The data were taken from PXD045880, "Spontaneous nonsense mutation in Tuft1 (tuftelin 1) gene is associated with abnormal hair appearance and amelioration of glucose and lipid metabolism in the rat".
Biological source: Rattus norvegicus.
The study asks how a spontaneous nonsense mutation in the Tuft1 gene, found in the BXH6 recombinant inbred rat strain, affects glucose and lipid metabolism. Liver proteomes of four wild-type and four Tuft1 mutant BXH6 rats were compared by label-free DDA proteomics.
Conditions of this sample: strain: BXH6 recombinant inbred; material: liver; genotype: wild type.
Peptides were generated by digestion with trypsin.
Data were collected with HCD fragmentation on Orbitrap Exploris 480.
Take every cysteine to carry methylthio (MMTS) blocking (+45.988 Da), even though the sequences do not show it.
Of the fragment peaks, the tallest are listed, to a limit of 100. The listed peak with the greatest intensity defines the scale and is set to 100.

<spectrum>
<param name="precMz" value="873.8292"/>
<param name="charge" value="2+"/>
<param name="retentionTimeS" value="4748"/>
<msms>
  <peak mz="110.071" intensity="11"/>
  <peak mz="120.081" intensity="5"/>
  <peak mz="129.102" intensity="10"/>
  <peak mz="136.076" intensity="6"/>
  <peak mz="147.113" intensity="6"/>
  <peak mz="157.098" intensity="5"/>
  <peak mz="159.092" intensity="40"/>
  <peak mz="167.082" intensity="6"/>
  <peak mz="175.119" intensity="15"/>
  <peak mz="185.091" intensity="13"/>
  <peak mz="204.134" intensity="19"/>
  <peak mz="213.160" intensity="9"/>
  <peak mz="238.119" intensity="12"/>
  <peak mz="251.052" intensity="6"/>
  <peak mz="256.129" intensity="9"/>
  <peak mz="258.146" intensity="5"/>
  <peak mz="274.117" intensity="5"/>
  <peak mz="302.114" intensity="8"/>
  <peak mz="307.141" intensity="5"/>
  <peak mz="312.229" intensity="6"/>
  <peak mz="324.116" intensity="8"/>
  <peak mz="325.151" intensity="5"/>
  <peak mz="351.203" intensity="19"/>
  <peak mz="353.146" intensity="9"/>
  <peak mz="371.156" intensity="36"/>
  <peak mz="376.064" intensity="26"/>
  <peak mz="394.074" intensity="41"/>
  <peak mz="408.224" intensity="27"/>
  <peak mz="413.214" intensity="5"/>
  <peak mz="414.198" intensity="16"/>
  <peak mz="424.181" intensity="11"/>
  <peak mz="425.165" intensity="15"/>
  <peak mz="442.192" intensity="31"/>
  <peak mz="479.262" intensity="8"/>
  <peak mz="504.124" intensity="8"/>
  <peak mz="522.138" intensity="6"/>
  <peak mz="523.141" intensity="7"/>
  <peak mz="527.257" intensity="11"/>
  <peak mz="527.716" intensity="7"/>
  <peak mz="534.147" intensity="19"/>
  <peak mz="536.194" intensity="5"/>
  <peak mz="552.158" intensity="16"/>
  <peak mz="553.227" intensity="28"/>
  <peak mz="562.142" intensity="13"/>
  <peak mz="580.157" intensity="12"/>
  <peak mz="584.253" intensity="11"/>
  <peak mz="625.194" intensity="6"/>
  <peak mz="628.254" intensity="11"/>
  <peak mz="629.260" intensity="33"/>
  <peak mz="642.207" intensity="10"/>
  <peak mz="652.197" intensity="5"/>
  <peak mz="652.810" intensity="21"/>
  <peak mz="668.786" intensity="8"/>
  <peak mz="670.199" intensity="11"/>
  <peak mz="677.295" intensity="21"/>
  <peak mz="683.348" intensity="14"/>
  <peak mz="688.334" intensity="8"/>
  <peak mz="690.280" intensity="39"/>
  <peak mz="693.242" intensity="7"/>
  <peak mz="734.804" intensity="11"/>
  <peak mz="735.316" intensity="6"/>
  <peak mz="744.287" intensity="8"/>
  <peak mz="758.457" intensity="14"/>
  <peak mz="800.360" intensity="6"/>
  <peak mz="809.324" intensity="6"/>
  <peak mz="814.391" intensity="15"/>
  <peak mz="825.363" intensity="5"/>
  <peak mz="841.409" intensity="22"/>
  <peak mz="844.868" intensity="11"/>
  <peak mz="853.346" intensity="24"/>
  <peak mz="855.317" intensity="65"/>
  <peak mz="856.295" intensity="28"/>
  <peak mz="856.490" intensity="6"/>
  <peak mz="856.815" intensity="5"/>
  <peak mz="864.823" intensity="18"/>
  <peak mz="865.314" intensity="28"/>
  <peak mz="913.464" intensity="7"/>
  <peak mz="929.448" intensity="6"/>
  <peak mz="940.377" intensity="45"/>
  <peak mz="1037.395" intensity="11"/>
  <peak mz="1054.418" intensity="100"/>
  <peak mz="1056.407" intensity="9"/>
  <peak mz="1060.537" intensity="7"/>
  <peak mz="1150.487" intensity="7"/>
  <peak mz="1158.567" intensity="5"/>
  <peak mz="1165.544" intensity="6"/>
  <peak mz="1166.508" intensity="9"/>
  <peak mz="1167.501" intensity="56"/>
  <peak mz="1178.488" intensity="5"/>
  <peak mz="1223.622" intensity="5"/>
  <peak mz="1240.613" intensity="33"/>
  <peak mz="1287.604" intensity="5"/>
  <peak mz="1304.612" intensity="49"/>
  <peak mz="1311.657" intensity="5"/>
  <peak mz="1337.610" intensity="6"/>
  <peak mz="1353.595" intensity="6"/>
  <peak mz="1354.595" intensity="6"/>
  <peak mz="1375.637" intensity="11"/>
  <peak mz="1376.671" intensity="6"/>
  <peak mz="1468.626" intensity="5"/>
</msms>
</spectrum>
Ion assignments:
1054.42: y8
1167.50: y9
940.38: y7
394.07: b3
159.09: immonium W
690.28: y5
865.31: parent-NH3++
553.23: y4
376.06: b3-H2O
853.35: y6
677.30: y10++
864.82: parent-H2O++
552.16: a4
425.17: y3
175.12: y1
562.14: b4-H2O
580.16: b4
734.80: y11++
110.07: immonium H
584.25: y9++
1037.40: y8-NH3
302.11: internal DW
324.12: y2
668.79: y10-NH3++
527.72: y8++
693.24: b5
1150.49: y9-NH3
1354.60: y10 isotope
1353.60: y10
251.05: a2
136.08: immonium Y
1468.63: y11
536.19: y4-NH3
274.12: internal DW-CO
Hits:
1. ECDWLNSYHQTCR (confidence 0.99)
Chemical formula: C71H103N21O23S4 | Protein's organism: Rattus norvegicus